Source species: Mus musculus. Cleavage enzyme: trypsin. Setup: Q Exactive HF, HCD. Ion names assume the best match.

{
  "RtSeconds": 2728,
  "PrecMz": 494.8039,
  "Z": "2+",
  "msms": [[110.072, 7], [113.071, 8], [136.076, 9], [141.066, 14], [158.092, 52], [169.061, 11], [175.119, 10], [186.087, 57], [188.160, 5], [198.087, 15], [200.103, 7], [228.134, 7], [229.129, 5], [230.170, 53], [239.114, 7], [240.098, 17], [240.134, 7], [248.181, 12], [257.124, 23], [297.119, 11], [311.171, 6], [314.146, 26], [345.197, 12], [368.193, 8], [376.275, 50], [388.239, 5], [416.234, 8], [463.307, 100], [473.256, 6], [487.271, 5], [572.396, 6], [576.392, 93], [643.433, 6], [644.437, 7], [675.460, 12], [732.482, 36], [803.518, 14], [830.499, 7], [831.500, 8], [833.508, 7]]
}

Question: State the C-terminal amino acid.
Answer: Lysine, symbol K.

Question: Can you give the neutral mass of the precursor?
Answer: 987.593 Da, which is the difference m/z − 1.00728 multiplied by 2.

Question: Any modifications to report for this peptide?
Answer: Modified: yes (a TMT 6/10/11-plex tag on K8).

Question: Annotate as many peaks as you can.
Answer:
376.28,y_1
463.31,y_2
576.39,y_3
675.46,y_4
732.48,y_5
803.52,y_6
186.09,b_2
257.12,b_3
314.15,b_4
169.06,b_2-NH3
239.11,b_3-H2O
240.10,b_3-NH3
297.12,b_4-NH3
158.09,a_2
229.13,a_3
200.10,AAG internal
228.13,AGV internal
230.17,tag ion

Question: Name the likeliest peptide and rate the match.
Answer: NAAGVISK[TMT6plex]
Reliability: 99%

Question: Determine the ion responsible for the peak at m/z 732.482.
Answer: The m/z 732.482 peak is y_5, meaning the last 5 residues (GVISK), charge 1+.

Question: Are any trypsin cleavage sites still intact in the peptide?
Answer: Missed cleavages: none.